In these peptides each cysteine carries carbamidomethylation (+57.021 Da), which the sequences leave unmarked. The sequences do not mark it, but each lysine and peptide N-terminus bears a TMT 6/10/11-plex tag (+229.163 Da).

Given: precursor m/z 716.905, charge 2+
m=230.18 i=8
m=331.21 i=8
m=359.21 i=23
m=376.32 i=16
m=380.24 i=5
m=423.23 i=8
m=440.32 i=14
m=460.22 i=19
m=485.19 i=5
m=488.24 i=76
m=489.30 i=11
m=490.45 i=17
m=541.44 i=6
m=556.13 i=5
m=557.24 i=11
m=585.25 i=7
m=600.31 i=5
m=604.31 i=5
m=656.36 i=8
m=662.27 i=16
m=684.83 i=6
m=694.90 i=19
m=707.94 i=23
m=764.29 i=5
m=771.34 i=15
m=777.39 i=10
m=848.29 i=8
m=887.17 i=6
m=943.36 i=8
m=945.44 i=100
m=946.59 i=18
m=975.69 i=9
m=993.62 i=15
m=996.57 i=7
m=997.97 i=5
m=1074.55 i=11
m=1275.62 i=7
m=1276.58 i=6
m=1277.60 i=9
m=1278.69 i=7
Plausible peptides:
  EEPPPLTPPAR 99%
Mods: only the fixed ones
Elemental formula: C62[13C]4H106N15[15N]O19
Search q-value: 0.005
Protein: 182 kDa tankyrase-1-binding protein (TNKS1BP1, Q9C0C2)
Residues: 125-135
Protein's organism: Homo sapiens
Measured neutral mass: 1431.795 Da
Annotated peaks:
  331.21 a1
  359.21 b1
  376.32 y7²⁺
  423.23 y4-NH3
  440.32 y4
  460.22 a2
  488.24 b2
  489.30 b2 M+1
  541.44 y5
  557.24 a3
  585.25 b3
  707.94 p-H2O²⁺
  848.29 y8
  945.44 y9
  946.59 y9 M+1
  975.69 b7-H2O
  993.62 b7
  1074.55 y10

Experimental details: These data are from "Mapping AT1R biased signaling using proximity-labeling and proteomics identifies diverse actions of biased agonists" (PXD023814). Derived from Homo sapiens. Sample details: material: cells (streptavidin-enriched proximity-labeled proteins); genotype: doxycycline-inducible AT1R-APEX overexpression; extract: biotin-streptavidin enrichment; method: TMT multiplexed labeling, Orbitrap. Protease used: trypsin. Fragment ions were generated by CID. The fragment scans are low resolution (about ±0.5 m/z).